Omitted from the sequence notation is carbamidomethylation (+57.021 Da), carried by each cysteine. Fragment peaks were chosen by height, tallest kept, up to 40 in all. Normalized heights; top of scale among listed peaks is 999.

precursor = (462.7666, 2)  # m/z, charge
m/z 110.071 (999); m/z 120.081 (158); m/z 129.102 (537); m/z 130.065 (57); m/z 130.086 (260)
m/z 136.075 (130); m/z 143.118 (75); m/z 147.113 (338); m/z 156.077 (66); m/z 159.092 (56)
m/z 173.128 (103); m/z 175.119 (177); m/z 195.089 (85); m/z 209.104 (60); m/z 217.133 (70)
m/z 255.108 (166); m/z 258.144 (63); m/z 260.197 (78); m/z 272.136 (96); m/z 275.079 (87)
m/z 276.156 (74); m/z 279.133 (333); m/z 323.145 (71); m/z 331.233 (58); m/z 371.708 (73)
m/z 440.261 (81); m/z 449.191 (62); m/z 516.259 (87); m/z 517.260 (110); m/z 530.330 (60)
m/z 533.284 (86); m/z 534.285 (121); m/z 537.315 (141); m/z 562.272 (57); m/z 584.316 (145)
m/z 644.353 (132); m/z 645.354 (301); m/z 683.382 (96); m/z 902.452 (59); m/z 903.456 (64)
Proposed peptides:
* AGIVGSPAPR (0.90)
Modifications: none; Elemental formula: C40H69N13O12; Calculated mass: 923.5189 Da; Error: -0.2 ppm; Matched intensity: 8%; Cleavages seen: 4 of 9; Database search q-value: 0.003; From protein: Testis-specific Y-encoded-like protein 1 (Tspyl1, O88852); Protein positions: 46-55; Species: Mus musculus; Observed mass: 923.519 Da
Peak annotations: {"175.119": "y1+", "440.261": "y4+", "584.316": "y6+", "683.382": "y7+"}

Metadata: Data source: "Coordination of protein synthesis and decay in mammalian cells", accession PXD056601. The sample material stems from Mus musculus. Peptides were produced with trypsin as the protease. Spectra from Orbitrap Exploris 480, fragmentation method HCD.